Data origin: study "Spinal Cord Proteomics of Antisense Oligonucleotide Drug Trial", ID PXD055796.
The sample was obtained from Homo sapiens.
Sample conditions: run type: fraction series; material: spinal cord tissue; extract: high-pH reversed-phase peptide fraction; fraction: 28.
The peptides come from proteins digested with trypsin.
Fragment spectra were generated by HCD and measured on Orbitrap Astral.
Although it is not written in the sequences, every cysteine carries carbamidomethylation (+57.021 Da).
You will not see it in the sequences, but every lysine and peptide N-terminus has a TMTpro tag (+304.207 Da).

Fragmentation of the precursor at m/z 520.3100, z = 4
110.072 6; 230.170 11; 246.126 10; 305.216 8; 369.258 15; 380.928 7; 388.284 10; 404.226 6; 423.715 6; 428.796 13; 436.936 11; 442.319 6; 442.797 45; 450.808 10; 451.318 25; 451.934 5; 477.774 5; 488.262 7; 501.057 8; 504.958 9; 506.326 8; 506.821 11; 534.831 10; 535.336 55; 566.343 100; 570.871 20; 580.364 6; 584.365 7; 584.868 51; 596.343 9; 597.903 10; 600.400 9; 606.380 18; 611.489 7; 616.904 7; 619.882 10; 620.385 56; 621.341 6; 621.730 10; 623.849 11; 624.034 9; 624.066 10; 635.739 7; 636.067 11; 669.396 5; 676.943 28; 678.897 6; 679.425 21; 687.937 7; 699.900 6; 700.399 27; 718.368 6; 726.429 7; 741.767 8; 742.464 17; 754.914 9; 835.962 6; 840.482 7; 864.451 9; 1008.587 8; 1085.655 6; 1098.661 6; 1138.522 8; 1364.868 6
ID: KFQGVACLDK (0.99)
Modified residues: only the fixed ones
Theoretical neutral mass: 2077.2176 Da
Mass error: -3.2 ppm
Cleavages seen: 9 of 9
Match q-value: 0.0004
Protein match: Myeloid cell nuclear differentiation antigen (MNDA, P41218)
Residues: 55-64
Taxon: Homo sapiens
Order taken from the database: none
Matched peaks:
369.26,b(1)++
442.80,b(2)++
451.32,y(1)
506.82,b(3)++
535.34,b(4)++
566.34,y(2)
584.87,b(5)++
620.39,b(6)++
679.43,y(3)
700.40,b(7)++